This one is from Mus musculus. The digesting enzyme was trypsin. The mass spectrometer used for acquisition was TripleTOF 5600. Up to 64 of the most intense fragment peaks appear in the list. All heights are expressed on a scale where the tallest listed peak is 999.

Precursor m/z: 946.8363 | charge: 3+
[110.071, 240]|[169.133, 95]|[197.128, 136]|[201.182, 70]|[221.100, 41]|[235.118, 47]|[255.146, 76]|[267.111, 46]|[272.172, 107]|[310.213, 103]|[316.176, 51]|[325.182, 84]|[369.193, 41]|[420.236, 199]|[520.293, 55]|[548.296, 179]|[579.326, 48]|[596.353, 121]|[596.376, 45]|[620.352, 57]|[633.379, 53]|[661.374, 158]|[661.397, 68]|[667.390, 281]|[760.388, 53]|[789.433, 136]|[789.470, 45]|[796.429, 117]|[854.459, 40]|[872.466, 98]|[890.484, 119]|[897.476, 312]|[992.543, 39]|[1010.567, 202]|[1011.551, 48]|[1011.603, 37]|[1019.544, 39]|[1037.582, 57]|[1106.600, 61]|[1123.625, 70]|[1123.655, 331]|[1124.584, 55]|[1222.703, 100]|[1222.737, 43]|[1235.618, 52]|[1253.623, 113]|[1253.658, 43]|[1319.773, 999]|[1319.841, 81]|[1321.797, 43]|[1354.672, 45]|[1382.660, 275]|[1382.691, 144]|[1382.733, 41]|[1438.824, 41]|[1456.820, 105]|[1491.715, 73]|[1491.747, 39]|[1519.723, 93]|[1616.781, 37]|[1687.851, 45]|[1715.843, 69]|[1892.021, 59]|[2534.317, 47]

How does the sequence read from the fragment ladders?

For the precursor at m/z 946.8363 in charge state 3+, the neutral mass is 2837.487 Da.

y ions in order from the C-terminus, measured from water plus a proton (19.018):
y2 272.172: +253.154 = a gap (could be P + R, in either order)
y(n) 596.353: +324.181 = a gap of unknown composition
y(n) 667.390: +71.037 = A
y(n) 796.429: +129.039 = E
y(n) 897.476: +101.047 = T
y(n) 1010.567: +113.091 = L/I
y(n) 1123.655: +113.088 = L/I
y(n) 1319.773: +196.118 = a gap (could be P + V, in either order)
y(n) 1456.820: +137.047 = H
From the last y ion to the whole peptide (MH+): 1381.67 = a gap of unknown composition

Series: b; read from: N-terminus; start: a proton (1.007):
b1 420.236: +419.229 = D with the terminal +304.21
b2 548.296: +128.060 = Q
b3 661.374: +113.078 = L/I
b4 789.433: +128.059 = Q
b5 890.484: +101.051 = T
b7 1124.584: +234.100 = a gap (could be A + Y, or F + S, or H + P, in either order)
b8 1253.623: +129.039 = E
b9 1382.660: +129.037 = E
b10 1519.723: +137.063 = H
b11 1616.781: +97.058 = P
b12 1715.843: +99.062 = V

These steps get as far as [+304.2054]-DQLQT<gap 234.100>EEHPVLLTEA<gap 324.181><gap 253.154>, leaving the gaps open. Each L may be isoleucine.

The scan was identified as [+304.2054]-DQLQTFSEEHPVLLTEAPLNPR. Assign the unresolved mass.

234.100: FS, 234.100 by calculation
324.181: PLN, 324.180 by calculation
253.154: PR, 253.154 by calculation
Whole peptide: calculated 2837.487 Da, measured 2837.487.

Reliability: confident
What each peak is:
* 1319.773 = y12
* 1123.655 = y10
* 897.476 = y8
* 667.390 = y6
* 1382.660 = b9
* 110.071 = immonium H
* 1010.567 = y9
* 420.236 = b1
* 548.296 = b2
* 661.374 = b3
* 197.128 = internal-PV
* 789.433 = b4
* 596.353 = y5
* 890.484 = b5
* 796.429 = y7
* 1253.623 = b8
* 272.172 = y2
* 1456.820 = y13
* 310.213 = internal-PVL
* 1222.703 = y11
* 872.466 = b5-18
* 169.133 = internal-PV-28
* 1519.723 = b10
* 255.146 = y2-17
* 1715.843 = b12
* 1106.600 = b7-18
* 1124.584 = b7
* 633.379 = a3
* 1235.618 = b8-18
* 579.326 = y5-17
* 235.118 = internal-HP
* 1687.851 = a12
* 1354.672 = a9
* 1438.824 = y13-18
* 369.193 = y3-17
* 1019.544 = b6-18
* 992.543 = y9-18
* 1616.781 = b11